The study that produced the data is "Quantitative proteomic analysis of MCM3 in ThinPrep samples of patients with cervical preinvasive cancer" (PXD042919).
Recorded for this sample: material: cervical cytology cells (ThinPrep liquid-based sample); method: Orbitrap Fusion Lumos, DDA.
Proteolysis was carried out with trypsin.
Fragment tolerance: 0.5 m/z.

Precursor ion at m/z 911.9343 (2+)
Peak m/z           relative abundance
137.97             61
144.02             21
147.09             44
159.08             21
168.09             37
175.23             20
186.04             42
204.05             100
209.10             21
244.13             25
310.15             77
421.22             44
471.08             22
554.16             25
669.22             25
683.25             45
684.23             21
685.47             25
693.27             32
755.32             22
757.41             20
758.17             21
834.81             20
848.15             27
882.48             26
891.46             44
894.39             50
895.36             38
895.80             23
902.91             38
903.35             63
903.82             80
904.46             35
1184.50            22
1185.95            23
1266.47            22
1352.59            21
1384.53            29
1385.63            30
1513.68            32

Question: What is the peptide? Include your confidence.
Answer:
  WQRPSKEVEEDEYK (secure, 99%)

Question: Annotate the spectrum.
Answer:
- 903.82: precursor-NH3++
- 310.15: y2
- 894.39: b7-H2O or y7-NH3
- 683.25: y5
- 147.09: y1
- 421.22: y3-H2O
- 902.91: precursor-H2O++
- 1513.68: b12
- 693.27: b11++
- 1385.63: b11 isotope
- 1384.53: b11
- 554.16: y4
- 755.32: a6 or y12++
- 471.08: b3
- 1352.59: y11
- 684.23: y5 isotope
- 757.41: b12++

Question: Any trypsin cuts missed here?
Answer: Yes; the enzyme missed 1, after K6.

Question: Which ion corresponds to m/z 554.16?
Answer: The m/z 554.16 peak is y4, meaning the last 4 residues (DEYK), charge 1+.

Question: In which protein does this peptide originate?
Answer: Endoplasmin (HSP90B1, P14625), residues 343 to 356.